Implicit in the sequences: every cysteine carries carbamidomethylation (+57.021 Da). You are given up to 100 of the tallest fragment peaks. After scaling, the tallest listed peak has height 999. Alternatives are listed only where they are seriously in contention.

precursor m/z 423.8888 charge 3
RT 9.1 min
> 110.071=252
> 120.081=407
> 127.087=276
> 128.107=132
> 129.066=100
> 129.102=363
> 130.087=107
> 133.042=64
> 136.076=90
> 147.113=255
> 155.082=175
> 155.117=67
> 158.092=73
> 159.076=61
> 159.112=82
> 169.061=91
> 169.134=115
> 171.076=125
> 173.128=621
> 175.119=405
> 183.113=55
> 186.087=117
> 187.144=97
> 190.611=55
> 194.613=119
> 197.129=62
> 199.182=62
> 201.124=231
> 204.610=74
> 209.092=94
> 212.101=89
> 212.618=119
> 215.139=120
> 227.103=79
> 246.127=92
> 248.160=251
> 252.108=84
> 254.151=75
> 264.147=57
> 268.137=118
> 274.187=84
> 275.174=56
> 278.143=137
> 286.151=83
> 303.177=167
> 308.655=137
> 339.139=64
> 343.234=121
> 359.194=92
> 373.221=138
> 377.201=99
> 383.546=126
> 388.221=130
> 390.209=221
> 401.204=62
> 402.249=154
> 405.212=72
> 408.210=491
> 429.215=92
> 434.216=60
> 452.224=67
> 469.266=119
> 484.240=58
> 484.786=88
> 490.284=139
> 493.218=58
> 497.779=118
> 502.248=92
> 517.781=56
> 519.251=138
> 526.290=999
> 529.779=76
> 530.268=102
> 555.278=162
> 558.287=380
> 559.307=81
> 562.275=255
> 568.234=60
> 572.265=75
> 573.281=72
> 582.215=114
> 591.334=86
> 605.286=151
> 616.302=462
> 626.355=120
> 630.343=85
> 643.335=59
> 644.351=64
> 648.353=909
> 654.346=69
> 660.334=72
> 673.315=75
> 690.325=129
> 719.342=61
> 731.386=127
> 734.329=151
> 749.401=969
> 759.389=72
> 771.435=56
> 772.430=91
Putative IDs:
- RNHFVPEAGSR, 0.99
Modified residues: none
Monoisotopic mass: 1268.6374 Da
Mass error: +5.6 ppm
Matched intensity: 20%
Neutral mass: 1268.645 Da
Matched peaks: 408.210 b3, 616.302 y6, 120.081 immonium F, 175.119 y1, 110.071 immonium H, 390.209 y4, 555.278 b4, 519.251 y5, 308.655 y6++, 278.143 b4++, 626.355 a5, 204.610 b3++, 158.092 y1-NH3, 654.346 b5
Probable co-eluting peptide: VTGTLETK, 2+, precursor 424.74. Ions: 147.113 y1, 201.124 b2, 248.160 y2, 359.194 b4, 377.201 y3, 490.284 y4, 591.334 y5, 648.353 y6, 749.401 y7

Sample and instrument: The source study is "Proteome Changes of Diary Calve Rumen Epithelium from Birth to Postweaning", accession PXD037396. The biological source of the sample is Bos taurus. Recorded for this sample: strain: Holstein; material: rumen epithelium. Digestion: trypsin. Note that the data were acquired on Q Exactive HF with HCD fragmentation.